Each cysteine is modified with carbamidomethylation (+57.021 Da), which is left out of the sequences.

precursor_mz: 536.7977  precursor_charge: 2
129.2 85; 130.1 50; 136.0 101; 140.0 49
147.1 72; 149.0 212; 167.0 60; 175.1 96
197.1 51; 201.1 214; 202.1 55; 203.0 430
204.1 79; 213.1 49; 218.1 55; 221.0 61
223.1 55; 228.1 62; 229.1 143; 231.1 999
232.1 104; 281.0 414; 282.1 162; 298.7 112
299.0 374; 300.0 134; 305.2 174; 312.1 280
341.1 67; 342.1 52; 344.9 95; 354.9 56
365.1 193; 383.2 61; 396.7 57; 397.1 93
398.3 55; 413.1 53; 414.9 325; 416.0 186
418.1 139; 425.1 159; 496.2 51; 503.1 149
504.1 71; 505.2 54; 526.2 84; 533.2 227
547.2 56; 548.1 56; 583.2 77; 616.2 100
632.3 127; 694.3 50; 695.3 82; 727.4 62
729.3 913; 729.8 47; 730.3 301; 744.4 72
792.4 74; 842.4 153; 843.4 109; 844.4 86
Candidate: TEIPVDITGK, probability 99%
Modifications: none | Precursor mass error: -0.3 ppm | Intensity explained: 39% | Species: Trichodesmium erythraeum | Stretches of unproven order: T1-E2
Ions assigned: 147.1 y1, 204.1 y2, 305.2 y3, 418.1 y4, 533.2 y5, 632.3 y6, 729.3 y7, 365.1 y7++, 842.4 y8, 231.1 b2, 213.1 b2-H2O, 203.0 a2, 413.1 a4

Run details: Sample origin: Trichodesmium erythraeum IMS101. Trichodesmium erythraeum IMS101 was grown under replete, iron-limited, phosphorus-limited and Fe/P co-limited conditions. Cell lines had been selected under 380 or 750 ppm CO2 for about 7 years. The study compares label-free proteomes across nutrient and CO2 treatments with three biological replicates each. Sample details: strain: IMS101. The protease here was trypsin. Acquired on Orbitrap Fusion. Low-resolution MS/MS; allow 0.5 m/z on fragment masses.